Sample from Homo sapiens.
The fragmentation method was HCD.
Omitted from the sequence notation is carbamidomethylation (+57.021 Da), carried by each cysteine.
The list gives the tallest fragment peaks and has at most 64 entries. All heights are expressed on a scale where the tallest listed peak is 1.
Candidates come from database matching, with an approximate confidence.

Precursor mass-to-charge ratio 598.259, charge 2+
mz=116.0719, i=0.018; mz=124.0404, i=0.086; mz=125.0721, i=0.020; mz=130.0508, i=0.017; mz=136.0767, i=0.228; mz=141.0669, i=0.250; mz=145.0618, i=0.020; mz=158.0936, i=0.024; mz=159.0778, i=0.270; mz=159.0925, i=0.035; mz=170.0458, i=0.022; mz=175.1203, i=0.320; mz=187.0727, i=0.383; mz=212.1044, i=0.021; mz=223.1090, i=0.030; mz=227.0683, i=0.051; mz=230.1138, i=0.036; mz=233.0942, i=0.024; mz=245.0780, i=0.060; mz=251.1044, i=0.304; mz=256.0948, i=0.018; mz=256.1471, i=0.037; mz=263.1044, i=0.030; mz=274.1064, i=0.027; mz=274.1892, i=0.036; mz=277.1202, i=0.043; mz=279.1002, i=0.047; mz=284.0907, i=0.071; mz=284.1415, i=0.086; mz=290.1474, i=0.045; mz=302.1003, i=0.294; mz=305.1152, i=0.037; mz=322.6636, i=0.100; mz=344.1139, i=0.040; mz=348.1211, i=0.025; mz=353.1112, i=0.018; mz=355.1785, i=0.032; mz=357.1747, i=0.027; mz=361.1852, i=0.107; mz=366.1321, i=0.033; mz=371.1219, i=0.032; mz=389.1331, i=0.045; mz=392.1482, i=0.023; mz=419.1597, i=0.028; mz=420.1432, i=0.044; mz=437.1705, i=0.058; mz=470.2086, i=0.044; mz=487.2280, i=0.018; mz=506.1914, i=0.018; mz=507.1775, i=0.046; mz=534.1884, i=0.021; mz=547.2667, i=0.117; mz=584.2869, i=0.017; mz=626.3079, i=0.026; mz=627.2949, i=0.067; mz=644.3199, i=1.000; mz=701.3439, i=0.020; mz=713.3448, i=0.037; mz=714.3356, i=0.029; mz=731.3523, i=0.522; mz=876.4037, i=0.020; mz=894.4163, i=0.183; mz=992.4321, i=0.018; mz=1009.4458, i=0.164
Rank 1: GEDYSPWADR (confidence 0.99)
Modifications: none
Elemental formula: C52H70N14O19
Backbone bonds with an ion: 8 of 9
Protein: BAR/IMD domain-containing adapter protein 2 (BAIAP2, Q9UQB8)
Organism: Homo sapiens
Precursor neutral mass: 1194.503 Da
Ions assigned:
immonium Y 136.0767
y1-NH3 158.0936
a2 159.0778
immonium W 159.0925
y1 175.1203
b2 187.0727
int(YS-CO) 223.1090
int(ED-H2O) 227.0683
int(YS-H2O) 233.0942
int(ED) 245.0780
int(YS) 251.1044
int(PW-CO) 256.1471
a3 274.1064
int(DY) 279.1002
b3-H2O 284.0907
int(PW) 284.1415
y2 290.1474
b3 302.1003
y5²⁺ 322.6636
int(DYS-H2O) 348.1211
int(PWA) 355.1785
y6-H2O²⁺ 357.1747
y3 361.1852
int(DYS) 366.1321
int(PWAD) 470.2086
b5-H2O 534.1884
y4 547.2667
y5-H2O 626.3079
y5-NH3 627.2949
y5 644.3199
y6-H2O 713.3448
y6 731.3523
y7-H2O 876.4037
y7 894.4163
y8 1009.4458